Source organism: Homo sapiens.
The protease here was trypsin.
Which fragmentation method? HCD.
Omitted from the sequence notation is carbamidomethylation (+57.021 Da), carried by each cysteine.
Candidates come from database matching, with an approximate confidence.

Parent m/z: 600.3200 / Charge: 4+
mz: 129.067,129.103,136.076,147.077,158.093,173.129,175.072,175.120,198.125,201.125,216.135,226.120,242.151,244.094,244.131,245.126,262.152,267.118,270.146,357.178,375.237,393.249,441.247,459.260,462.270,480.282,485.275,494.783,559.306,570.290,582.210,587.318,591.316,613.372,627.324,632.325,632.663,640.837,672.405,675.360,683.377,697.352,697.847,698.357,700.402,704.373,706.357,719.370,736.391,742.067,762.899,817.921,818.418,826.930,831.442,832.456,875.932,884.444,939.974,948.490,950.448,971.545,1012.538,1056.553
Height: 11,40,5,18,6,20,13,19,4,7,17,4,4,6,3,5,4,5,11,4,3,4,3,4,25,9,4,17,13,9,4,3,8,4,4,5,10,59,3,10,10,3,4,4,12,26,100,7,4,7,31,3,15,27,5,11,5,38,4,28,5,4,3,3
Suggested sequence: SSISKKDQIMYERLQESLSR
Estimated probability: 99%
Molecular formula: C101H172N30O35S | Explained intensity: 82% | Bonds covered: 18 of 19
Matched peaks: 175.120 y1 | 262.152 y2 | 375.237 y3 | 462.270 y4 | 591.316 y5 | 719.370 y6 | 832.456 y7 | 494.783 y8++ | 559.306 y9++ | 640.837 y10++ | 706.357 y11++ | 762.899 y12++ | 826.930 y13++ | 884.444 y14++ | 948.490 y15++ | 632.663 y15+++ | 1012.538 y16++ | 675.360 y16+++ | 704.373 y17+++ | 742.067 y18+++ | 175.072 b2 | 158.093 y1-NH3 | 245.126 y2-NH3 | 697.352 y11-H2O++ | 697.847 y11-NH3++ | 817.921 y13-H2O++ | 818.418 y13-NH3++ | 875.932 y14-NH3++ | 939.974 y15-NH3++ | 270.146 b3-H2O | 357.178 b4-H2O | 485.275 b5-H2O | 613.372 b6-H2O | 632.325 b11-H2O++ | 831.442 b14-H2O++ | 147.077 a2 | 173.129 internal SI-CO | 198.125 internal SK-H2O | 201.125 internal SI | 216.135 internal SK | 242.151 internal QI | 244.094 internal DQ | 244.131 internal KD | 459.260 internal SKKD | 136.076 Imm-Y